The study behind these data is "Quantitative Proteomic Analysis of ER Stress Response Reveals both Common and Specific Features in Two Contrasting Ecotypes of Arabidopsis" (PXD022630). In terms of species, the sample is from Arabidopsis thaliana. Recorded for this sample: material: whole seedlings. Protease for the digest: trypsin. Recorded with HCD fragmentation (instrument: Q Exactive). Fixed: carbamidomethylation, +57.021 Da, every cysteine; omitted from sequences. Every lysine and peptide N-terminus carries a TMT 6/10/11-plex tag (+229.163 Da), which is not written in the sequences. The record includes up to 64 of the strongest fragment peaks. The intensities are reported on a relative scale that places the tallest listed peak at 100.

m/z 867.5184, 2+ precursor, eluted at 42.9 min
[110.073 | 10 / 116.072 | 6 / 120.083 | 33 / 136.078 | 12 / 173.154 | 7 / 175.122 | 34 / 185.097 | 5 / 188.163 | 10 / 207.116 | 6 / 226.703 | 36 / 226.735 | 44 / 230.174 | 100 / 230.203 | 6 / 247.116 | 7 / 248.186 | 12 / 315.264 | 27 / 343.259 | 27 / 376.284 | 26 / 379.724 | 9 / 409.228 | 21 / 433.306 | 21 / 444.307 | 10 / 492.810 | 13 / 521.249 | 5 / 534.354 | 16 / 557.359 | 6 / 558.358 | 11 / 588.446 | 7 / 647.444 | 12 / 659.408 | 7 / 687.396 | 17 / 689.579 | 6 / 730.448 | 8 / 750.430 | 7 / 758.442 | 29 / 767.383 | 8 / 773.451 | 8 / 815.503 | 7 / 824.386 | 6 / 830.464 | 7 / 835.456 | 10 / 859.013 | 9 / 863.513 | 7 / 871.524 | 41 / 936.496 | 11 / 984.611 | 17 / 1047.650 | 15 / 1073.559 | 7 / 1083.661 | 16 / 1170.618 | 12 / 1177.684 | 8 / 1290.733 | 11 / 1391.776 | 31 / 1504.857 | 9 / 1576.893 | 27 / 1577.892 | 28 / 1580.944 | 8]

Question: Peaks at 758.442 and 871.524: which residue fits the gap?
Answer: The gap comes to 113.082. The residue that fits is leucine or isoleucine (L/I), residue mass 113.084.

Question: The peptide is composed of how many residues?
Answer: 13 residues in total.

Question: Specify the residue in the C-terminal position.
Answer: Arginine (R).

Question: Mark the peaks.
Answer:
mz,ion
136.08,Y immonium
175.12,y1
230.17,intact tag
315.26,a1
343.26,b1
409.23,y3
444.31,b2
521.25,y4-NH3
558.36,b3
659.41,a4
687.40,b4
730.45,a5
750.43,y6
758.44,b5
859.01,prec-NH3++
863.51,y7
871.52,b6
984.61,b7
1047.65,y9
1083.66,b8
1290.73,y11
1391.78,y12

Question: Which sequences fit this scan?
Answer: ITNEAIIVIEAYR (prob. 99%)

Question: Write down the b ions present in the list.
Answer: b1, b2, b3, b4, b5, b6, b7 and b8.